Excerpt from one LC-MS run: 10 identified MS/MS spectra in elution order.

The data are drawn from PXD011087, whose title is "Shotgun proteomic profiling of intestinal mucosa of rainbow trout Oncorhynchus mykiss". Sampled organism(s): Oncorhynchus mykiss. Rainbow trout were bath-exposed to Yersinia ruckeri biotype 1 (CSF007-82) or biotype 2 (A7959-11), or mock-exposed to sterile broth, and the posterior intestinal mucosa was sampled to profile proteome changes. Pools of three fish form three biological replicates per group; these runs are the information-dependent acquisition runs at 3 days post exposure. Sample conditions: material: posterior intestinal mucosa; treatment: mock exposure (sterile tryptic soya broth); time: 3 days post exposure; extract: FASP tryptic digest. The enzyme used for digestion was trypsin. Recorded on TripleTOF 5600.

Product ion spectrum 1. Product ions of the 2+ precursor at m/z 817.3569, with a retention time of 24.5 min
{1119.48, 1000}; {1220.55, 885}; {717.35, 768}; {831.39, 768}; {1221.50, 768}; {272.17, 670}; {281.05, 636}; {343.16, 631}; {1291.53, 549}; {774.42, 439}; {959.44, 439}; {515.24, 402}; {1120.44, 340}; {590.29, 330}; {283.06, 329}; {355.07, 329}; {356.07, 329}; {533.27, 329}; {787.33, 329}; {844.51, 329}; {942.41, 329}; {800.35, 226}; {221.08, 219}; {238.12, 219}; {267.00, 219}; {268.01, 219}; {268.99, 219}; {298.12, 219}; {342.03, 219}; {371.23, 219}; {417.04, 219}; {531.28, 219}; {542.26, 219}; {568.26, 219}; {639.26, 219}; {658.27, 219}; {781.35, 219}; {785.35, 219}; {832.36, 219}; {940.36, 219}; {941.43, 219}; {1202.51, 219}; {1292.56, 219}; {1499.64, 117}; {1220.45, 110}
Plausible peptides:
1. VDQATC(cam)QNGEC(cam)VPR, probability 90%
Precursor error: +0.5 ppm; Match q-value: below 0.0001; Residues whose order the peaks leave open: V1-Q3, A4-T5, G9-V12, P13-R14
Marked peaks:
{1119.48, 1000} <y9>; {1220.55, 885} <?>; {717.35, 768} <y6>; {831.39, 768} <y7>; {1221.50, 768} <?>; {272.17, 670} <y2>; {281.05, 636} <?>; {343.16, 631} <b3>; {1291.53, 549} <?>; {774.42, 439} <?>; {959.44, 439} <y8>; {515.24, 402} <b5>; {1120.44, 340} <?>; {590.29, 330} <?>; {283.06, 329} <?>; {355.07, 329} <?>; {356.07, 329} <?>; {533.27, 329} <?>; {787.33, 329} <?>; {844.51, 329} <?>; {942.41, 329} <y8-NH3>; {800.35, 226} <?>; {221.08, 219} <?>; {238.12, 219} <?>; {267.00, 219} <?>; {268.01, 219} <?>; {268.99, 219} <?>; {298.12, 219} <?>; {342.03, 219} <?>; {371.23, 219} <?>; {417.04, 219} <?>; {531.28, 219} <?>; {542.26, 219} <?>; {568.26, 219} <?>; {639.26, 219} <?>; {658.27, 219} <?>; {781.35, 219} <?>; {785.35, 219} <?>; {832.36, 219} <?>; {940.36, 219} <?>; {941.43, 219} <y8-H2O>; {1202.51, 219} <y10-H2O>; {1292.56, 219} <?>; {1499.64, 117} <?>; {1220.45, 110} <?>

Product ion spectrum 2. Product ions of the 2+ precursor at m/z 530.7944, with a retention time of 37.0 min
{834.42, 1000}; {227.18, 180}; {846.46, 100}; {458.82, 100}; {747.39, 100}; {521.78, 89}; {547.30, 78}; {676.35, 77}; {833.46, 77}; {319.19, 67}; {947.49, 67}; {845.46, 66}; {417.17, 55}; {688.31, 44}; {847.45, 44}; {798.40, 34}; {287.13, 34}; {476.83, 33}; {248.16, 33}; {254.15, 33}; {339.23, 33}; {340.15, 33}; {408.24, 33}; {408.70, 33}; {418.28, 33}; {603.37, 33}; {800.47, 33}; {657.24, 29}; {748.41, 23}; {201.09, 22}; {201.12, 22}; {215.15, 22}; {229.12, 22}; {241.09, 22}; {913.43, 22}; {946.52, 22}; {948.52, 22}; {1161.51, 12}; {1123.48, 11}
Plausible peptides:
1. LLSAEEVATK, probability 90%
Precursor error: -6.5 ppm; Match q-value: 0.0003; Residues whose order the peaks leave open: E6-V7, T9-K10
Marked peaks:
{834.42, 1000} <y8>; {227.18, 180} <b2>; {846.46, 100} <?>; {458.82, 100} <?>; {747.39, 100} <y7>; {521.78, 89} <?>; {547.30, 78} <y5>; {676.35, 77} <y6>; {833.46, 77} <?>; {319.19, 67} <y3>; {947.49, 67} <y9>; {845.46, 66} <?>; {417.17, 55} <?>; {688.31, 44} <?>; {847.45, 44} <?>; {798.40, 34} <?>; {287.13, 34} <?>; {476.83, 33} <?>; {248.16, 33} <y2>; {254.15, 33} <?>; {339.23, 33} <?>; {340.15, 33} <?>; {408.24, 33} <?>; {408.70, 33} <?>; {418.28, 33} <?>; {603.37, 33} <?>; {800.47, 33} <?>; {657.24, 29} <?>; {748.41, 23} <?>; {201.09, 22} <?>; {201.12, 22} <int LS>; {215.15, 22} <?>; {229.12, 22} <?>; {241.09, 22} <?>; {913.43, 22} <?>; {946.52, 22} <?>; {948.52, 22} <?>; {1161.51, 12} <?>; {1123.48, 11} <?>

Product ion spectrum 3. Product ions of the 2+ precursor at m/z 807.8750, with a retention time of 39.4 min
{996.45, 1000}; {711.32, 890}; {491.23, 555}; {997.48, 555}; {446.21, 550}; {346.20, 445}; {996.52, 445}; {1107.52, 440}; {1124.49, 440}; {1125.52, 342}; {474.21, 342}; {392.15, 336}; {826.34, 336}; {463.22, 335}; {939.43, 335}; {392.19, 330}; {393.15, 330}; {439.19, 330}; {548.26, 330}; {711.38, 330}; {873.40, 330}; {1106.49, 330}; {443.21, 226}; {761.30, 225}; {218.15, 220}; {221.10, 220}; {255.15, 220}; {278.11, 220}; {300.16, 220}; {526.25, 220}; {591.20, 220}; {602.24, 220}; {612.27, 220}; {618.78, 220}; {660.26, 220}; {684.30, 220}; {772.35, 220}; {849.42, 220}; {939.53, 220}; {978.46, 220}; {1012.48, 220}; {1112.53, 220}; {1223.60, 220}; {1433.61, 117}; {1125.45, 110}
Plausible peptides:
1. YGGNVQGLDYSDGAAK, probability 90%
Precursor error: +2.0 ppm; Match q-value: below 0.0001; Residues whose order the peaks leave open: Y1-G3, S11-D12, G13-A14, A15-K16
Marked peaks:
{996.45, 1000} <y10>; {711.32, 890} <y7>; {491.23, 555} <b5>; {997.48, 555} <?>; {446.21, 550} <?>; {346.20, 445} <y4>; {996.52, 445} <?>; {1107.52, 440} <?>; {1124.49, 440} <y11>; {1125.52, 342} <?>; {474.21, 342} <?>; {392.15, 336} <b4>; {826.34, 336} <y8>; {463.22, 335} <a5>; {939.43, 335} <y9>; {392.19, 330} <?>; {393.15, 330} <?>; {439.19, 330} <?>; {548.26, 330} <y6>; {711.38, 330} <?>; {873.40, 330} <?>; {1106.49, 330} <y11-H2O>; {443.21, 226} <?>; {761.30, 225} <?>; {218.15, 220} <y2>; {221.10, 220} <?>; {255.15, 220} <?>; {278.11, 220} <b3>; {300.16, 220} <?>; {526.25, 220} <?>; {591.20, 220} <?>; {602.24, 220} <b6-NH3>; {612.27, 220} <?>; {618.78, 220} <?>; {660.26, 220} <?>; {684.30, 220} <?>; {772.35, 220} <b8-NH3>; {849.42, 220} <?>; {939.53, 220} <?>; {978.46, 220} <y10-H2O>; {1012.48, 220} <?>; {1112.53, 220} <?>; {1223.60, 220} <y12>; {1433.61, 117} <?>; {1125.45, 110} <?>

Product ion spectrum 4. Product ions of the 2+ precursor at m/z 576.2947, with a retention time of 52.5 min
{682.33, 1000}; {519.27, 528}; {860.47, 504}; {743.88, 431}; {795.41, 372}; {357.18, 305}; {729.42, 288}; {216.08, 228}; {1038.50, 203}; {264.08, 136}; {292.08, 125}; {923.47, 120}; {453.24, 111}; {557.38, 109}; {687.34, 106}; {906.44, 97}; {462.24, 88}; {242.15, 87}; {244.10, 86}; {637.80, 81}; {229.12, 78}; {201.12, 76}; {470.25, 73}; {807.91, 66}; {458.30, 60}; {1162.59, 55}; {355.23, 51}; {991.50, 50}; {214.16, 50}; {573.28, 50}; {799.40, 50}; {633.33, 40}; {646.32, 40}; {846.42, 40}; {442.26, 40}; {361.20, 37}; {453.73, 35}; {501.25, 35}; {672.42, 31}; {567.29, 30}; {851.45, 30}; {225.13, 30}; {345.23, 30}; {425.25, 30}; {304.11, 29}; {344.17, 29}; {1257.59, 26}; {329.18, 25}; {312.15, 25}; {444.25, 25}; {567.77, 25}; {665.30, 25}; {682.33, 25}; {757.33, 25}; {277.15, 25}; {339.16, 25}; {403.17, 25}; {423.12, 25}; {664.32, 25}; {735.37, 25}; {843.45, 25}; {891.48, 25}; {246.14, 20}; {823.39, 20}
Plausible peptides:
1. LDQLYGTWR, probability 99%
Precursor error: -2.0 ppm; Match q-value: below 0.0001; Residues whose order the peaks leave open: W8-R9
Marked peaks:
{682.33, 1000} <?>; {519.27, 528} <y4>; {860.47, 504} <?>; {743.88, 431} <?>; {795.41, 372} <y6>; {357.18, 305} <b3>; {729.42, 288} <?>; {216.08, 228} <?>; {1038.50, 203} <y8>; {264.08, 136} <?>; {292.08, 125} <?>; {923.47, 120} <y7>; {453.24, 111} <b4-NH3>; {557.38, 109} <?>; {687.34, 106} <?>; {906.44, 97} <y7-NH3>; {462.24, 88} <y3>; {242.15, 87} <?>; {244.10, 86} <?>; {637.80, 81} <?>; {229.12, 78} <b2>; {201.12, 76} <a2>; {470.25, 73} <b4>; {807.91, 66} <?>; {458.30, 60} <?>; {1162.59, 55} <?>; {355.23, 51} <?>; {991.50, 50} <?>; {214.16, 50} <?>; {573.28, 50} <?>; {799.40, 50} <?>; {633.33, 40} <b5>; {646.32, 40} <?>; {846.42, 40} <?>; {442.26, 40} <?>; {361.20, 37} <y2>; {453.73, 35} <y7-NH3++>; {501.25, 35} <y4-H2O>; {672.42, 31} <?>; {567.29, 30} <prec-H2O++>; {851.45, 30} <?>; {225.13, 30} <?>; {345.23, 30} <?>; {425.25, 30} <?>; {304.11, 29} <?>; {344.17, 29} <y2-NH3>; {1257.59, 26} <?>; {329.18, 25} <a3>; {312.15, 25} <?>; {444.25, 25} <?>; {567.77, 25} <?>; {665.30, 25} <y5-NH3>; {682.33, 25} <y5>; {757.33, 25} <?>; {277.15, 25} <?>; {339.16, 25} <b3-H2O>; {403.17, 25} <?>; {423.12, 25} <?>; {664.32, 25} <y5-H2O>; {735.37, 25} <?>; {843.45, 25} <?>; {891.48, 25} <?>; {246.14, 20} <?>; {823.39, 20} <?>

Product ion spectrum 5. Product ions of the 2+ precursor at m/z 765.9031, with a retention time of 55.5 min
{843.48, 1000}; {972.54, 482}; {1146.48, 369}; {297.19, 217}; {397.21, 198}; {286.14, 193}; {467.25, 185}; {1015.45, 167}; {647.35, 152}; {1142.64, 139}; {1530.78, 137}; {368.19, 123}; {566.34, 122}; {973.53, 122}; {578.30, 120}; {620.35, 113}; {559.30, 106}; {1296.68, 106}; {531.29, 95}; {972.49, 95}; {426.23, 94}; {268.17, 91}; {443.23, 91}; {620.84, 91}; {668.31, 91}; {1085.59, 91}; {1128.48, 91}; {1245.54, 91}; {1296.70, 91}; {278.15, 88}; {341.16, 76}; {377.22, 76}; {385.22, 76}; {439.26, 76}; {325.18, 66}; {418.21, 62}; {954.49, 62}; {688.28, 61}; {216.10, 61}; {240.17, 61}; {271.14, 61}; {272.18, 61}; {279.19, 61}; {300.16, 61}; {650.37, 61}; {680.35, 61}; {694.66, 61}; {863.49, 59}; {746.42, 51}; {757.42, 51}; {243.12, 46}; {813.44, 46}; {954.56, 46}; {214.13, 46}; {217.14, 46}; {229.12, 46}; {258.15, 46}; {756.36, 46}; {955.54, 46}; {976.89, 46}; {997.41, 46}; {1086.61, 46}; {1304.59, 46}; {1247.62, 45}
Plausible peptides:
1. AYGPGIEPVGNVVMK, probability 99%
Precursor error: +0.3 ppm; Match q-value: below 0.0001; Residues whose order the peaks leave open: A1-Y2, I6-E7, G10-V12, M14-K15
Marked peaks:
{843.48, 1000} <y8>; {972.54, 482} <?>; {1146.48, 369} <?>; {297.19, 217} <?>; {397.21, 198} <?>; {286.14, 193} <?>; {467.25, 185} <?>; {1015.45, 167} <?>; {647.35, 152} <y6>; {1142.64, 139} <y11>; {1530.78, 137} <?>; {368.19, 123} <int PVGN>; {566.34, 122} <?>; {973.53, 122} <?>; {578.30, 120} <?>; {620.35, 113} <y12++>; {559.30, 106} <?>; {1296.68, 106} <?>; {531.29, 95} <?>; {972.49, 95} <?>; {426.23, 94} <?>; {268.17, 91} <int PGI>; {443.23, 91} <?>; {620.84, 91} <?>; {668.31, 91} <?>; {1085.59, 91} <y10>; {1128.48, 91} <?>; {1245.54, 91} <?>; {1296.70, 91} <y13>; {278.15, 88} <y2>; {341.16, 76} <?>; {377.22, 76} <y3>; {385.22, 76} <?>; {439.26, 76} <?>; {325.18, 66} <?>; {418.21, 62} <?>; {954.49, 62} <y9-H2O>; {688.28, 61} <?>; {216.10, 61} <?>; {240.17, 61} <?>; {271.14, 61} <?>; {272.18, 61} <?>; {279.19, 61} <?>; {300.16, 61} <?>; {650.37, 61} <?>; {680.35, 61} <?>; {694.66, 61} <?>; {863.49, 59} <?>; {746.42, 51} <y7>; {757.42, 51} <?>; {243.12, 46} <?>; {813.44, 46} <?>; {954.56, 46} <?>; {214.13, 46} <?>; {217.14, 46} <?>; {229.12, 46} <?>; {258.15, 46} <?>; {756.36, 46} <?>; {955.54, 46} <?>; {976.89, 46} <?>; {997.41, 46} <?>; {1086.61, 46} <?>; {1304.59, 46} <?>; {1247.62, 45} <?>

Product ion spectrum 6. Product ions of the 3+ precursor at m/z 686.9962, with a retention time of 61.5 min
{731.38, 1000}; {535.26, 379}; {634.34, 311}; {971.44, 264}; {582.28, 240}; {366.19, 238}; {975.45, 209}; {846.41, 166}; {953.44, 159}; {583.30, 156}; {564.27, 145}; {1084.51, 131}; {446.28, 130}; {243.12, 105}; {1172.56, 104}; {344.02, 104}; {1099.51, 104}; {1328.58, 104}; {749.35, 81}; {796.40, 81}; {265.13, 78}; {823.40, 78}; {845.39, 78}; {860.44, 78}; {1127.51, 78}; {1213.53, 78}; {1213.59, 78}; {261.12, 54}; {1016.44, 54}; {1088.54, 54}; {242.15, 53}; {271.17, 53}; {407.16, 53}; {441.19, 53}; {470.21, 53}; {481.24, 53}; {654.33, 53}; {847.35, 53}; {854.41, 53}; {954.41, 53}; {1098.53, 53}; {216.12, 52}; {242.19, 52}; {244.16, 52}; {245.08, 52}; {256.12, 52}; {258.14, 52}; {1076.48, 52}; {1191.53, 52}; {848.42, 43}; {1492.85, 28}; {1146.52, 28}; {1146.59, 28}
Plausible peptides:
1. ETTHIPYELEDPVSC(cam)LR, probability 90%
Precursor error: -2.9 ppm; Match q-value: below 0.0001; Residues whose order the peaks leave open: E1-I5, P6-E8, S14-R17
Marked peaks:
{731.38, 1000} <y6>; {535.26, 379} <y4>; {634.34, 311} <y5>; {971.44, 264} <b8>; {582.28, 240} <b5>; {366.19, 238} <y6++>; {975.45, 209} <y8>; {846.41, 166} <y7>; {953.44, 159} <b8-H2O>; {583.30, 156} <?>; {564.27, 145} <b5-H2O>; {1084.51, 131} <b9>; {446.28, 130} <?>; {243.12, 105} <?>; {1172.56, 104} <?>; {344.02, 104} <?>; {1099.51, 104} <?>; {1328.58, 104} <b11>; {749.35, 81} <?>; {796.40, 81} <?>; {265.13, 78} <?>; {823.40, 78} <?>; {845.39, 78} <?>; {860.44, 78} <?>; {1127.51, 78} <?>; {1213.53, 78} <?>; {1213.59, 78} <b10>; {261.12, 54} <int PY>; {1016.44, 54} <?>; {1088.54, 54} <y9>; {242.15, 53} <?>; {271.17, 53} <y2-NH3>; {407.16, 53} <?>; {441.19, 53} <?>; {470.21, 53} <?>; {481.24, 53} <?>; {654.33, 53} <?>; {847.35, 53} <?>; {854.41, 53} <?>; {954.41, 53} <?>; {1098.53, 53} <?>; {216.12, 52} <?>; {242.19, 52} <?>; {244.16, 52} <?>; {245.08, 52} <?>; {256.12, 52} <?>; {258.14, 52} <?>; {1076.48, 52} <?>; {1191.53, 52} <?>; {848.42, 43} <?>; {1492.85, 28} <?>; {1146.52, 28} <?>; {1146.59, 28} <?>

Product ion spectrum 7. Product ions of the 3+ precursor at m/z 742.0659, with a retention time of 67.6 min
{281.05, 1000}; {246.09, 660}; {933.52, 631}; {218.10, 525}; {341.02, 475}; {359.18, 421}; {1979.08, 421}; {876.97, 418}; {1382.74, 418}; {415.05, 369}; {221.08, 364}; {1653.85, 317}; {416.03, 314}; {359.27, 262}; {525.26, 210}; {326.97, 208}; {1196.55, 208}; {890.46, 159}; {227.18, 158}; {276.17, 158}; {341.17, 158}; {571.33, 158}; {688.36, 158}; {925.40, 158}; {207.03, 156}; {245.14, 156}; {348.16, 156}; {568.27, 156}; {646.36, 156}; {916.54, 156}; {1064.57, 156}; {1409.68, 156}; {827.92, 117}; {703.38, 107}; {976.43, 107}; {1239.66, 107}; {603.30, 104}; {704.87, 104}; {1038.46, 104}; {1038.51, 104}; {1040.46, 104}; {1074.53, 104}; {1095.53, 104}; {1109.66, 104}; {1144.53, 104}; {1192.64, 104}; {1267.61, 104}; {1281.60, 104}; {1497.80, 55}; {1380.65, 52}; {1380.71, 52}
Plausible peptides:
1. NMLLVGVDGPRVPC(cam)EEVLVK, probability 90%
Precursor error: +0.1 ppm; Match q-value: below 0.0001; Residues whose order the peaks leave open: N1-M2, G6-V7, G9-V17, L18-K20
Marked peaks:
{281.05, 1000} <?>; {246.09, 660} <b2>; {933.52, 631} <y17++>; {218.10, 525} <a2>; {341.02, 475} <?>; {359.18, 421} <b3>; {1979.08, 421} <y18>; {876.97, 418} <y16++>; {1382.74, 418} <y12>; {415.05, 369} <?>; {221.08, 364} <?>; {1653.85, 317} <y15>; {416.03, 314} <?>; {359.27, 262} <y3>; {525.26, 210} <?>; {326.97, 208} <?>; {1196.55, 208} <?>; {890.46, 159} <?>; {227.18, 158} <?>; {276.17, 158} <?>; {341.17, 158} <?>; {571.33, 158} <b5>; {688.36, 158} <?>; {925.40, 158} <?>; {207.03, 156} <?>; {245.14, 156} <?>; {348.16, 156} <?>; {568.27, 156} <?>; {646.36, 156} <?>; {916.54, 156} <?>; {1064.57, 156} <?>; {1409.68, 156} <?>; {827.92, 117} <?>; {703.38, 107} <?>; {976.43, 107} <?>; {1239.66, 107} <?>; {603.30, 104} <?>; {704.87, 104} <?>; {1038.46, 104} <?>; {1038.51, 104} <?>; {1040.46, 104} <?>; {1074.53, 104} <?>; {1095.53, 104} <?>; {1109.66, 104} <?>; {1144.53, 104} <?>; {1192.64, 104} <?>; {1267.61, 104} <?>; {1281.60, 104} <?>; {1497.80, 55} <y13>; {1380.65, 52} <?>; {1380.71, 52} <?>

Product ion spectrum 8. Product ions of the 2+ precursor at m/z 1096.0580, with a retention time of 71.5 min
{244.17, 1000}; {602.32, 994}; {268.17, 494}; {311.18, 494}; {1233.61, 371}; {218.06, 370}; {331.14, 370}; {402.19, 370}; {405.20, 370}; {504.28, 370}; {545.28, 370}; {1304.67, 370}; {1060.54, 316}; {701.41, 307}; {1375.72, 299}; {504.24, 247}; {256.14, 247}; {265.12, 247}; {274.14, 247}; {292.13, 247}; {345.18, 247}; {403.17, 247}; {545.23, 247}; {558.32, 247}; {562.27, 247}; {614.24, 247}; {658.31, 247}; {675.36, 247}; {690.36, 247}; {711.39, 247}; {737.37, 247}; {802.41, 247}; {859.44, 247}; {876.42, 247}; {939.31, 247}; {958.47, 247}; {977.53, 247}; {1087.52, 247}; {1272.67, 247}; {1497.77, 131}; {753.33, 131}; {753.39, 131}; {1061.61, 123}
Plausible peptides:
1. ALC(cam)GLTEAAAQGAYLVGVSDPK, probability 90%
Precursor error: +1.1 ppm; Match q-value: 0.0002; Residues whose order the peaks leave open: L2-G4, L5-A8, Q11-A13, Y14-V16, V18-D20, P21-K22
Marked peaks:
{244.17, 1000} <y2>; {602.32, 994} <y6>; {268.17, 494} <?>; {311.18, 494} <?>; {1233.61, 371} <?>; {218.06, 370} <?>; {331.14, 370} <?>; {402.19, 370} <b4>; {405.20, 370} <?>; {504.28, 370} <?>; {545.28, 370} <y5>; {1304.67, 370} <y13>; {1060.54, 316} <y21++>; {701.41, 307} <?>; {1375.72, 299} <y14>; {504.24, 247} <?>; {256.14, 247} <?>; {265.12, 247} <?>; {274.14, 247} <?>; {292.13, 247} <int GAY>; {345.18, 247} <?>; {403.17, 247} <?>; {545.23, 247} <?>; {558.32, 247} <?>; {562.27, 247} <?>; {614.24, 247} <?>; {658.31, 247} <?>; {675.36, 247} <?>; {690.36, 247} <?>; {711.39, 247} <?>; {737.37, 247} <?>; {802.41, 247} <?>; {859.44, 247} <?>; {876.42, 247} <?>; {939.31, 247} <?>; {958.47, 247} <b10>; {977.53, 247} <y9>; {1087.52, 247} <?>; {1272.67, 247} <?>; {1497.77, 131} <?>; {753.33, 131} <?>; {753.39, 131} <?>; {1061.61, 123} <?>

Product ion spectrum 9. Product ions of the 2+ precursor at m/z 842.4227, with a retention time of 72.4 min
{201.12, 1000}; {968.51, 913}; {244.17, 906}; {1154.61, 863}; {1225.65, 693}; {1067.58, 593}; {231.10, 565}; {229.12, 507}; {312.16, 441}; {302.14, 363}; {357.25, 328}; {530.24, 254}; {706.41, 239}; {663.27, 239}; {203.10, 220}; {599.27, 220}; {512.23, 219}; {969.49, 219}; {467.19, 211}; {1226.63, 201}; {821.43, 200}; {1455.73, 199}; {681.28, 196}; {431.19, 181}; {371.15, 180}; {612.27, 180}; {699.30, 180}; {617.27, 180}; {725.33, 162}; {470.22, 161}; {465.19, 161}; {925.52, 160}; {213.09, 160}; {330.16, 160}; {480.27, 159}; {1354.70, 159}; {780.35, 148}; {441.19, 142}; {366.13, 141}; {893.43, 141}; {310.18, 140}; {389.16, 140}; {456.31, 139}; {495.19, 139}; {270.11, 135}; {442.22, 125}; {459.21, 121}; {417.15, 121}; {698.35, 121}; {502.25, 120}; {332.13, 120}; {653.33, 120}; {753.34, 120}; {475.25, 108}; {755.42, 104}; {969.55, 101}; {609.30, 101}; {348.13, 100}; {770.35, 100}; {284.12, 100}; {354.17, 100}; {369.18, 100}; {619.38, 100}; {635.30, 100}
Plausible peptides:
1. DITEASVFDSYVLPK, probability 99%
Precursor error: -5.6 ppm; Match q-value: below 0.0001; Residues whose order the peaks leave open: D1-I2, P14-K15
Marked peaks:
{201.12, 1000} <a2>; {968.51, 913} <y8>; {244.17, 906} <y2>; {1154.61, 863} <y10>; {1225.65, 693} <y11>; {1067.58, 593} <y9>; {231.10, 565} <int TE>; {229.12, 507} <b2>; {312.16, 441} <b3-H2O>; {302.14, 363} <int TEA>; {357.25, 328} <y3>; {530.24, 254} <b5>; {706.41, 239} <y6>; {663.27, 239} <?>; {203.10, 220} <int TE-CO>; {599.27, 220} <b6-H2O>; {512.23, 219} <b5-H2O>; {969.49, 219} <?>; {467.19, 211} <?>; {1226.63, 201} <?>; {821.43, 200} <y7>; {1455.73, 199} <y13>; {681.28, 196} <?>; {431.19, 181} <?>; {371.15, 180} <?>; {612.27, 180} <?>; {699.30, 180} <?>; {617.27, 180} <b6>; {725.33, 162} <?>; {470.22, 161} <?>; {465.19, 161} <?>; {925.52, 160} <?>; {213.09, 160} <?>; {330.16, 160} <b3>; {480.27, 159} <?>; {1354.70, 159} <y12>; {780.35, 148} <?>; {441.19, 142} <b4-H2O>; {366.13, 141} <?>; {893.43, 141} <?>; {310.18, 140} <?>; {389.16, 140} <?>; {456.31, 139} <y4>; {495.19, 139} <?>; {270.11, 135} <?>; {442.22, 125} <?>; {459.21, 121} <b4>; {417.15, 121} <?>; {698.35, 121} <?>; {502.25, 120} <a5>; {332.13, 120} <?>; {653.33, 120} <?>; {753.34, 120} <?>; {475.25, 108} <?>; {755.42, 104} <?>; {969.55, 101} <?>; {609.30, 101} <?>; {348.13, 100} <?>; {770.35, 100} <?>; {284.12, 100} <int TEA-H2O>; {354.17, 100} <?>; {369.18, 100} <?>; {619.38, 100} <y5>; {635.30, 100} <?>

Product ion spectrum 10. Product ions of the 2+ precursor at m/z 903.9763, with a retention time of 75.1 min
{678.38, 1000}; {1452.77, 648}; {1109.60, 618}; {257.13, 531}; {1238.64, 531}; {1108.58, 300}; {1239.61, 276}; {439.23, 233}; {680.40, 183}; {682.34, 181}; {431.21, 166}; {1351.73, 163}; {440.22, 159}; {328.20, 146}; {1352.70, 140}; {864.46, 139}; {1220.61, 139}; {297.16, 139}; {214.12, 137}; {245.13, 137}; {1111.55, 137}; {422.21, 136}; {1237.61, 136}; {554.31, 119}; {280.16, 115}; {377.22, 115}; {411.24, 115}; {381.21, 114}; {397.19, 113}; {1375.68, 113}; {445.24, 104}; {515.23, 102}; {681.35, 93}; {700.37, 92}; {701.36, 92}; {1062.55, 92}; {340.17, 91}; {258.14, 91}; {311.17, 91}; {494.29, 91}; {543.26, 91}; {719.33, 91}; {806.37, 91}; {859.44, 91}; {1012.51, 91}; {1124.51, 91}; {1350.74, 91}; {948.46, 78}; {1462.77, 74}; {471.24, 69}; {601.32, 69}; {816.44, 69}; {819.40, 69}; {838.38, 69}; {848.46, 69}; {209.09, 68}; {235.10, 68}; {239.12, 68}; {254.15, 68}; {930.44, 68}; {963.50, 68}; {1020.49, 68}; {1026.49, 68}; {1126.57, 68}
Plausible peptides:
1. AANVTIEPFWPSLFSK, probability 90%
Precursor error: +1.6 ppm; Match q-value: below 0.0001; Residues whose order the peaks leave open: A1-N3, V4-I6, P8-F9, P11-S12, F14-K16
Marked peaks:
{678.38, 1000} <y6>; {1452.77, 648} <?>; {1109.60, 618} <?>; {257.13, 531} <b3>; {1238.64, 531} <?>; {1108.58, 300} <y9>; {1239.61, 276} <?>; {439.23, 233} <b5-H2O>; {680.40, 183} <?>; {682.34, 181} <b7-NH3>; {431.21, 166} <int PFW>; {1351.73, 163} <?>; {440.22, 159} <?>; {328.20, 146} <?>; {1352.70, 140} <?>; {864.46, 139} <y7>; {1220.61, 139} <y10-NH3>; {297.16, 139} <?>; {214.12, 137} <?>; {245.13, 137} <?>; {1111.55, 137} <b10-H2O>; {422.21, 136} <?>; {1237.61, 136} <y10>; {554.31, 119} <?>; {280.16, 115} <?>; {377.22, 115} <?>; {411.24, 115} <?>; {381.21, 114} <y3>; {397.19, 113} <?>; {1375.68, 113} <?>; {445.24, 104} <int PSLF>; {515.23, 102} <?>; {681.35, 93} <b7-H2O>; {700.37, 92} <?>; {701.36, 92} <?>; {1062.55, 92} <?>; {340.17, 91} <?>; {258.14, 91} <?>; {311.17, 91} <?>; {494.29, 91} <y4>; {543.26, 91} <?>; {719.33, 91} <?>; {806.37, 91} <?>; {859.44, 91} <y15-H2O++>; {1012.51, 91} <?>; {1124.51, 91} <?>; {1350.74, 91} <?>; {948.46, 78} <?>; {1462.77, 74} <?>; {471.24, 69} <?>; {601.32, 69} <?>; {816.44, 69} <?>; {819.40, 69} <?>; {838.38, 69} <?>; {848.46, 69} <?>; {209.09, 68} <?>; {235.10, 68} <?>; {239.12, 68} <b3-H2O>; {254.15, 68} <?>; {930.44, 68} <?>; {963.50, 68} <?>; {1020.49, 68} <?>; {1026.49, 68} <?>; {1126.57, 68} <?>